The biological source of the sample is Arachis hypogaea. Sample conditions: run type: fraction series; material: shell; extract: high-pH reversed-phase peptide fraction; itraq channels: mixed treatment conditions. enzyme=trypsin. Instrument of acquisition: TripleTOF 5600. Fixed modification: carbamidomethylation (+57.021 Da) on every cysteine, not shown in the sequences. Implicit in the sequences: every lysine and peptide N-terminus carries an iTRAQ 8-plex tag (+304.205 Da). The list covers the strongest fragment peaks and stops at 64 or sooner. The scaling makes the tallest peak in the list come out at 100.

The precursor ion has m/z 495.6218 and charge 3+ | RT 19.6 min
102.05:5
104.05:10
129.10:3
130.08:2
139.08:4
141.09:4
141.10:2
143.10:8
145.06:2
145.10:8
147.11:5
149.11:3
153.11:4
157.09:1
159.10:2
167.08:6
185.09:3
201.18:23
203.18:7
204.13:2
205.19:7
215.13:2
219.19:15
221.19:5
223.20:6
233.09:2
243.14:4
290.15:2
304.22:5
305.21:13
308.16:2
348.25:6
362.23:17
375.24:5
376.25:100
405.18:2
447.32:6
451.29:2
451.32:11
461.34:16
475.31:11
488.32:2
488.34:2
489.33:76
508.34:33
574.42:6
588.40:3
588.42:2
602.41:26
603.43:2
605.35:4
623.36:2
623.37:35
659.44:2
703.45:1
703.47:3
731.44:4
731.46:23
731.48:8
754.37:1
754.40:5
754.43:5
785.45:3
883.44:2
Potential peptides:
1. ALLEMN[Deamidated]GK (0.99)
Calculated monoisotopic mass: 1483.8530 Da
Protein: Polyadenylate-binding protein (Ahy_B10g103251, A0A444X3D0)
Protein's organism: Arachis hypogaea
Precursor neutral mass: 1483.844 Da
Residues whose order the peaks leave open: none
Assigned peaks:
| m/z | ion |
|---|---|
| 104.05 | Imm-M |
| 305.21 | cleaved tag |
| 348.25 | a1+ |
| 376.25 | b1+ |
| 451.32 | y1+ |
| 461.34 | a2+ |
| 489.33 | b2+ |
| 508.34 | y2+ |
| 574.42 | a3+ |
| 602.41 | b3+ |
| 623.37 | y3+ |
| 731.46 | b4+ |
| 754.40 | y4+ |
| 883.44 | y5+ |